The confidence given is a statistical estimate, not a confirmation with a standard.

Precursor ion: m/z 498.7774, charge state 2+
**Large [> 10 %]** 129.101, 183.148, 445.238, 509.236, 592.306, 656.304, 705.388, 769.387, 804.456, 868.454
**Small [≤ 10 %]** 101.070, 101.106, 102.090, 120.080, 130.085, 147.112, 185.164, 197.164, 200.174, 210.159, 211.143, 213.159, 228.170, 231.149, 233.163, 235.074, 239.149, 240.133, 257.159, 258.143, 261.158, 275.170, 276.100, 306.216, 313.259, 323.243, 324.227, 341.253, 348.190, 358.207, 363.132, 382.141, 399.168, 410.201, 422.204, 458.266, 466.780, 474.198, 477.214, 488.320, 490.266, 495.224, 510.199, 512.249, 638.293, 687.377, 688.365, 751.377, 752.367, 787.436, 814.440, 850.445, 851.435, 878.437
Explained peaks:
  147.112 y1
  275.170 y2
  422.204 y3
  509.236 y4
  656.304 y5
  769.387 y6
  868.454 y7
  228.170 b2
  341.253 b3
  488.320 b4
  850.445 b7
  129.101 y1-18
  130.085 y1-17
  257.159 y2-18
  258.143 y2-17
  358.207 y3-64
  445.238 y4-64
  592.306 y5-64
  638.293 y5-18
  705.388 y6-64
  751.377 y6-18
  752.367 y6-17
  804.456 y7-64
  851.435 y7-17
  210.159 b2-18
  211.143 b2-17
  323.243 b3-18
  324.227 b3-17
  101.106 a1
  200.174 a2
  313.259 a3
  466.780 parent-64^2+
  490.266 parent-17^2+
  185.164 VI-28 internal
  213.159 VI internal
  233.163 IF-28 internal
  235.074 SM[+15.9949] internal
  261.158 IF internal
  276.100 M[+15.9949]Q internal
  348.190 IFS internal
  363.132 SM[+15.9949]Q internal
  382.141 FSM[+15.9949] internal
  495.224 IFSM[+15.9949] internal
  510.199 FSM[+15.9949]Q internal
  101.070 imm Q
  120.080 imm F
First choice: KVIFSM[+15.9949]QK (confidence 99%)
Formula: C45H77N11O12S | Theoretical neutral mass: 995.5474 Da | Backbone bonds with an ion: 7 of 7 | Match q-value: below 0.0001

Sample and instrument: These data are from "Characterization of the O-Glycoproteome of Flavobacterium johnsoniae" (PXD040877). Species: Flavobacterium johnsoniae UW101. The study characterises the O-glycoproteome of the gliding Bacteroidota bacterium Flavobacterium johnsoniae, identifying glycosylation sites and the major glycan structure. Cells were fractionated into membrane (cell envelope), soluble and culture fluid fractions. Each fraction was separated by SDS-PAGE into 12 bands and analysed. The sample: strain: UW101; material: soluble fraction; extract: SDS-PAGE gel bands, trypsin digest. Digestion: trypsin. Spectrometer: Orbitrap Fusion Lumos.